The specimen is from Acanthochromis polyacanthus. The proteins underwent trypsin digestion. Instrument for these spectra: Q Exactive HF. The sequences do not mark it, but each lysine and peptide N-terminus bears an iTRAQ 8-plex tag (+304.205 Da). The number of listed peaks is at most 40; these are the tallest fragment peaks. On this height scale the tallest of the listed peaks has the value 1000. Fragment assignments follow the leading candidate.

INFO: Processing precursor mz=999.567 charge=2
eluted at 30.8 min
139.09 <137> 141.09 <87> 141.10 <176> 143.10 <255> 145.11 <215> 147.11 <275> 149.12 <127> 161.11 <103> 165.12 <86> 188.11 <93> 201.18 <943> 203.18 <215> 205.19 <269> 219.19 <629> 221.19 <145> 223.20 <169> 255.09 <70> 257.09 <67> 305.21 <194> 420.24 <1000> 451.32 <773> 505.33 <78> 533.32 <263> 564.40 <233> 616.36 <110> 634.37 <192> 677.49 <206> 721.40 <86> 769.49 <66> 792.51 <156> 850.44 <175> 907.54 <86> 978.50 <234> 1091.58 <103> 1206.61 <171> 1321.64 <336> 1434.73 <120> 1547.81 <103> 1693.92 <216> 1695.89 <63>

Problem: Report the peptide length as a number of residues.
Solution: The peptide is 12 residues long.

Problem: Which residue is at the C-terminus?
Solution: K, lysine.

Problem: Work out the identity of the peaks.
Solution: {"451.32": "y1+ +K", "564.40": "y2+ +L", "677.49": "y3+ +I", "792.51": "y4+ +D", "907.54": "y5+ +D", "420.24": "b1+ +D", "533.32": "b2+ +L", "634.37": "b3+ +T", "721.40": "b4+ +S", "850.44": "b5+ +E", "978.50": "b6+ +Q", "1091.58": "b7+ +L", "1206.61": "b8+ +D", "1321.64": "b9+ +D", "1434.73": "b10+ +I", "1547.81": "b11+ +L", "616.36": "b3-H2O+", "505.33": "a2+", "305.21": "cleaved tag"}

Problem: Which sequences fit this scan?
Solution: DLTSEQLDDILK
Match probability: 99%